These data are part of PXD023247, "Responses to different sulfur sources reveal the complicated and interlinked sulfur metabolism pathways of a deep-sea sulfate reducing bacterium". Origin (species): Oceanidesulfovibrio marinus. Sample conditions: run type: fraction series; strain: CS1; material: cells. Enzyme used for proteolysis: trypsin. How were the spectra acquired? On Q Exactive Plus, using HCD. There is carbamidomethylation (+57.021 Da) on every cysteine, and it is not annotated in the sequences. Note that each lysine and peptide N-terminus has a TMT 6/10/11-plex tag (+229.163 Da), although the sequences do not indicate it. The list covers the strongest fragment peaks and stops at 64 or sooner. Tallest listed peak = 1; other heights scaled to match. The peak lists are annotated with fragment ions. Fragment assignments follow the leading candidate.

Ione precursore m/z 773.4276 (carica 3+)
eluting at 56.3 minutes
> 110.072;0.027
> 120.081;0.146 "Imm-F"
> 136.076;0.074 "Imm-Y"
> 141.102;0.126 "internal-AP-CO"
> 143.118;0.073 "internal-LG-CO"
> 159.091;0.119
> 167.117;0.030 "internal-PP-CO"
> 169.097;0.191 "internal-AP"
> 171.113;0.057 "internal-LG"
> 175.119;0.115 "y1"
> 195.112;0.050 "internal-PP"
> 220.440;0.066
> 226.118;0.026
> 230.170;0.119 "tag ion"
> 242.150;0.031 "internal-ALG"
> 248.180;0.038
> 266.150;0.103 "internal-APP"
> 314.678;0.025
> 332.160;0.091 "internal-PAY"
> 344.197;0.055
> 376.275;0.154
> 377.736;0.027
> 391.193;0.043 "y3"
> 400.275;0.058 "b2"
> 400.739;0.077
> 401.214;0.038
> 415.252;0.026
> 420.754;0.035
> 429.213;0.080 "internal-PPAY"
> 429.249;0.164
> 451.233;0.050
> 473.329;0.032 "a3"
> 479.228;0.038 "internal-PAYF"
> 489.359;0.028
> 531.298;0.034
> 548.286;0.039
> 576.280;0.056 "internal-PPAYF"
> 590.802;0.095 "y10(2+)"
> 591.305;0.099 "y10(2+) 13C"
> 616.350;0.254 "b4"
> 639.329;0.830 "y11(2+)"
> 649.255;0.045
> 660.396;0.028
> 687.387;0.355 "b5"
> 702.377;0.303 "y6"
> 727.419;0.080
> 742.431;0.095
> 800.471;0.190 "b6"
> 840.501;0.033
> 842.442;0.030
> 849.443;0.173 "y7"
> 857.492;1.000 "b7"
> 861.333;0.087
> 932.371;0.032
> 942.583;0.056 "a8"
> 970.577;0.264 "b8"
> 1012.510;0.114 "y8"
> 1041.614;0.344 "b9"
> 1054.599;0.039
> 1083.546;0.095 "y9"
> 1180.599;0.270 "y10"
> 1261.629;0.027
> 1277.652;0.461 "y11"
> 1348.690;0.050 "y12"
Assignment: GLTDALGIAPPAYFPTISER (confidence 99%)
Mods: only the fixed ones; Formula: C104[13C]4H169N24[15N]O31; Mass error: +3.8 ppm; Share of listed intensity explained: 81%; Bond coverage: 14 of 19; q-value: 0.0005; Order taken from the database: G1-L2, T3-D4, P15-I17, S18-E19